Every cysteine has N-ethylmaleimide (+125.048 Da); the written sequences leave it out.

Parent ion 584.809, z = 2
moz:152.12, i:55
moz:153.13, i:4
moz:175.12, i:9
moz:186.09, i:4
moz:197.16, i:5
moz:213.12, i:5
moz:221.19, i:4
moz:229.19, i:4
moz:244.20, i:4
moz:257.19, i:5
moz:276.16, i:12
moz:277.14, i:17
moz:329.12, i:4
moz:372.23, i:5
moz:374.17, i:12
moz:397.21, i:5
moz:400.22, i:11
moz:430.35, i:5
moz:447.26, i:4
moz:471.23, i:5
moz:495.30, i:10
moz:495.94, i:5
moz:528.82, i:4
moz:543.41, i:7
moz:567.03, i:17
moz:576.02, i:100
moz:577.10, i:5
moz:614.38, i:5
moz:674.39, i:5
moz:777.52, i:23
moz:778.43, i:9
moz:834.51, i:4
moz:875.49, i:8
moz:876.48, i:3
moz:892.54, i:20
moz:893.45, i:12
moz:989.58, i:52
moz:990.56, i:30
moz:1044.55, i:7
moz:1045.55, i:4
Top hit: (ac)-HPDYAILAAR 70%
Explained peaks: {"a1": 152.12, "y1": 175.12, "y2-NH3": 229.19, "b2": 277.14, "b3-H2O": 374.17, "y4": 430.35, "y9^2+": 495.30, "y5": 543.41, "precursor-H2O^2+": 576.02, "y6": 614.38, "y7": 777.52, "y7 M+1": 778.43, "b7-H2O": 834.51, "y8-NH3": 875.49, "y8-NH3 M+1": 876.48, "y8": 892.54, "y8 M+1": 893.45, "y9": 989.58, "y9 M+1": 990.56}

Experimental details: Organisms in this study: Homo sapiens and Mus musculus. Recorded for this sample: extract: in-gel tryptic digest. Protease: trypsin. MS/MS on Orbitrap Fusion Lumos, fragmentation by HCD. The fragment scans are low resolution (about ±0.5 m/z).